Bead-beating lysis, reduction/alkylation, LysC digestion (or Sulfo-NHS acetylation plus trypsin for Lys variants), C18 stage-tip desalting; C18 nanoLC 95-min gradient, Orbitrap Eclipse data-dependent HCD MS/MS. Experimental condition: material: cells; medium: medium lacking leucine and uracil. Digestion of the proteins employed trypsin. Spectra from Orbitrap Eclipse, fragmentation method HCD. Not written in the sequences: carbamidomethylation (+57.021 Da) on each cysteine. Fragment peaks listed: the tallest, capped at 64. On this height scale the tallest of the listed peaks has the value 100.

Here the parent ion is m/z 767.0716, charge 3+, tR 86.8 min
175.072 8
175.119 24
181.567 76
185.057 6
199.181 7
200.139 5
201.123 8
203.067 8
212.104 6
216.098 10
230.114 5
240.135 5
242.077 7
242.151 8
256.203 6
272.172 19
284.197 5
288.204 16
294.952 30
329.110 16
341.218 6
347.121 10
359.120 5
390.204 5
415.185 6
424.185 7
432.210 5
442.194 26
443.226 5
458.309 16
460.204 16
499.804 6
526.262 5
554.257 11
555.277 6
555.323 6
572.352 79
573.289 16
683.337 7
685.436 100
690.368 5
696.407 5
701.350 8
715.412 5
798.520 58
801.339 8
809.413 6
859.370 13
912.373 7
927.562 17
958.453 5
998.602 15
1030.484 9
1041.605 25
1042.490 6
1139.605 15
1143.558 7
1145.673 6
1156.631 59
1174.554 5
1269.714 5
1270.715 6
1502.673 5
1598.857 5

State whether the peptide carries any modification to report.
Reportable modification: yes; acetylation on K18.

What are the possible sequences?
DSGSLLQTNNIDNELLNK(+42.01)LR (99%)

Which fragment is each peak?
m/z 175.072: a2
m/z 175.119: y1
m/z 185.057: b2-H2O
m/z 201.123: SL internal
m/z 203.067: b2
m/z 212.104: QT-H2O internal
m/z 216.098: TN internal
m/z 230.114: QT internal
m/z 242.077: b3-H2O
m/z 242.151: LQ internal
m/z 256.203: K(+42.01)L-CO internal
m/z 284.197: K(+42.01)L internal
m/z 288.204: y2
m/z 329.110: b4-H2O
m/z 341.218: LLN internal
m/z 347.121: b4
m/z 359.120: DNE internal
m/z 432.210: a5
m/z 442.194: b5-H2O
m/z 443.226: TNNI internal
m/z 458.309: y3
m/z 460.204: b5
m/z 555.277: b6-H2O
m/z 555.323: y4-NH3
m/z 572.352: y4
m/z 573.289: b6
m/z 683.337: b7-H2O
m/z 685.436: y5
m/z 701.350: b7
m/z 798.520: y6
m/z 927.562: y7
m/z 1030.484: b10
m/z 1041.605: y8
m/z 1139.605: y9-NH3
m/z 1143.558: b11
m/z 1156.631: y9
m/z 1269.714: y10
m/z 1270.715: y10 isotope
m/z 1598.857: y13

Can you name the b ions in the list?
b2, b4, b5, b6, b7, b10 and b11.